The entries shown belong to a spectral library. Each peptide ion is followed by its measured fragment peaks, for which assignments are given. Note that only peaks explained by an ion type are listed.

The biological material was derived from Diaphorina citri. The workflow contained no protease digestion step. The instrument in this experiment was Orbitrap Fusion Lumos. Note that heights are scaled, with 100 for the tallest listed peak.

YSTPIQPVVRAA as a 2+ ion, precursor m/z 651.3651
-----
101.072=5 <Q immonium>
136.076=35 <Y immonium>
183.150=20 <int PI-CO>
199.109=4 <int TP>
211.145=15 <int PI>
223.108=8 <a2>
233.093=21 <b2-H2O>
251.103=7 <b2>
317.194=9 <y3>
334.140=17 <b3-H2O>
339.203=25 <int PIQ>
416.261=4 <y4>
440.251=4 <int TPIQ>
475.794=30 <y9++>
517.314=28 <y10-H2O++>
526.322=14 <y10++>
612.385=100 <y6>
723.424=8 <y7-NH3>
740.444=47 <y7>
853.531=12 <y8>
950.582=57 <y9>
1051.631=5 <y10>
-----
Estimated confidence: 0.99

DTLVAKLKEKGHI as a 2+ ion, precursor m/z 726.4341
-----
102.055=12 <E immonium>
110.071=40 <H immonium>
189.087=12 <a2>
195.089=15 <int GH>
199.071=11 <b2-H2O>
200.139=13 <int AK>
217.081=38 <b2>
269.161=27 <y2>
312.155=100 <b3-H2O>
326.182=27 <y3>
330.165=78 <b3>
429.234=37 <b4>
454.276=23 <y4>
500.272=15 <b5>
512.320=17 <y9++>
561.854=26 <y10++>
583.320=46 <y5>
618.392=15 <y11++>
660.886=50 <b12++>
693.401=13 <y6-H2O>
711.416=33 <y6>
717.430=25 <precursor-H2O++>
717.929=27 <precursor-H2O++ iso1>
723.433=9 <b7-H2O>
741.452=15 <b7>
824.502=41 <y7>
952.598=30 <y8>
1005.625=8 <y9-H2O>
1023.632=66 <y9>
1122.697=20 <y10>
1183.704=9 <b11>
-----
Estimated confidence: 0.99

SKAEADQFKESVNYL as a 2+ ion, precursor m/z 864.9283
-----
120.081=25 <F immonium>
136.075=100 <Y immonium>
198.125=22 <b2-H2O>
199.109=23 <b2-NH3>
216.134=59 <b2>
269.162=19 <b3-H2O>
272.124=7 <int AEA>
287.172=25 <b3>
295.166=30 <y2>
388.222=7 <a4>
398.203=7 <b4-H2O>
416.216=19 <b4>
469.241=7 <b5-H2O>
487.252=7 <b5>
602.278=30 <b6>
611.295=7 <b11++>
852.452=7 <y7>
877.415=18 <b8>
1005.507=14 <b9>
1320.654=13 <b12>
-----
Estimated confidence: 0.99